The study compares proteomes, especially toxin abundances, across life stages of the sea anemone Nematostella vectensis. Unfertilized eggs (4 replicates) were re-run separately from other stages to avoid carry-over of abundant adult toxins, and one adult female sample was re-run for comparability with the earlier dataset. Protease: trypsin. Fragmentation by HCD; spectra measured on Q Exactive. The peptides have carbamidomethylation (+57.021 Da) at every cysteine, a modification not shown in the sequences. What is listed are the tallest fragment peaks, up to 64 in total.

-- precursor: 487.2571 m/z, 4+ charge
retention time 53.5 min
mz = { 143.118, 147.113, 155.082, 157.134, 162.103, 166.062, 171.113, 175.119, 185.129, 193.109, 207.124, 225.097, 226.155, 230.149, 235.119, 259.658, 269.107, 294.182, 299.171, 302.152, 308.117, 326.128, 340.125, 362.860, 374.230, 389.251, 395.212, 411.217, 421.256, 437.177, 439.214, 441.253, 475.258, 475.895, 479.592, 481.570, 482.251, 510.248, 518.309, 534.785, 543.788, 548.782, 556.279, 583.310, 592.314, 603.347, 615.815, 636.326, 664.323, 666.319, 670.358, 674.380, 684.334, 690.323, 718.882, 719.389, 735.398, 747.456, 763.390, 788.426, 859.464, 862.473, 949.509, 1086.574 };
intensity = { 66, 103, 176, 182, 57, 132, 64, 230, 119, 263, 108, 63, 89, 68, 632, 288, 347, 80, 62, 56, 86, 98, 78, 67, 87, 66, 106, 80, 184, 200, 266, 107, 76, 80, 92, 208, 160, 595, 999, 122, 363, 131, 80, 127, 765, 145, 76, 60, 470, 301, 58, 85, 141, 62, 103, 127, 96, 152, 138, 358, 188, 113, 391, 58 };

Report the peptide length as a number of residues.
It has 18 residues.

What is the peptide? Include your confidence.
HMGLAPGVPHSDTKPFVR
Chance of being right: 0.99
Close rivals: none

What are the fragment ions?
internal GL-CO 143.118, internal PG 155.082, internal LA-CO 157.134, internal GL 171.113, y_1 175.119, internal LA 185.129, internal PH-CO 207.124, internal HS 225.097, internal KP 226.155, internal TK 230.149, internal PH 235.119, y_4 2+ 259.658, b_2 269.107, internal MGL 302.152, b_3-H2O 308.117, b_3 326.128, internal HSD 340.125, y_9 3+ 362.860, y_6 2+ 374.230, y_10 3+ 395.212, a_4 411.217, y_3 421.256, internal PHSD 437.177, b_4 439.214, y_8 2+ 475.258, y_13 3+ 479.592, a_5 482.251, b_5 510.248, y_4 518.309, y_9-H2O 2+ 534.785, y_9 2+ 543.788, y_10-H2O 2+ 583.310, y_10 2+ 592.314, a_7 636.326, b_7 664.323, internal PHSDTK 666.319, y_12 2+ 670.358, y_13 2+ 718.882, y_13 2+ M+1 719.389, a_8 735.398, y_6 747.456, b_8 763.390, y_7 862.473, y_8 949.509, y_9 1086.574